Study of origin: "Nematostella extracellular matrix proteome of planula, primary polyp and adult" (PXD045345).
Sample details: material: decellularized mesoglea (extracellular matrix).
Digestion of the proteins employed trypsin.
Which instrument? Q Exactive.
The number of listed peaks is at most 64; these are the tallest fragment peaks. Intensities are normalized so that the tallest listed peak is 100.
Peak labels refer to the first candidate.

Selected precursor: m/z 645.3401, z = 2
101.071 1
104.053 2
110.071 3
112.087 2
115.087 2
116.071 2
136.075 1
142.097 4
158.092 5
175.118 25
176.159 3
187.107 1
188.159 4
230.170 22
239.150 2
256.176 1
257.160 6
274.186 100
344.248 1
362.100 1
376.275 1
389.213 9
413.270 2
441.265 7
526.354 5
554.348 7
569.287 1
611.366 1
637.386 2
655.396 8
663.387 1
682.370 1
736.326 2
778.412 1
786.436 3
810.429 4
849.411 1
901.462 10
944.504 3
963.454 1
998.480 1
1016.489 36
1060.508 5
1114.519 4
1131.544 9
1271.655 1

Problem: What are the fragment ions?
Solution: 175.12 (y1 +R), 274.19 (y2 +V), 389.21 (y3 +D), 736.33 (y6 +TMD), 849.41 (y7 +L), 963.45 (y8 +N), 441.27 (b2 +(tmt)-PN), 554.35 (b3 +L), 655.40 (b4 +T), 786.44 (b5 +M), 901.46 (b6 +D), 1016.49 (b7 +D), 158.09 (y1-17), 256.18 (y2-18), 257.16 (y2-17), 637.39 (b4-18), 998.48 (b7-18), 413.27 (a2), 526.35 (a3), 362.10 (MDD internal), 104.05 (imm M), 112.09 (imm R-17), 230.17 (whole tag)

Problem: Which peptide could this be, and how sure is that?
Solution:
1) (tmt)-PNLTMDDVR (confidence 0.99)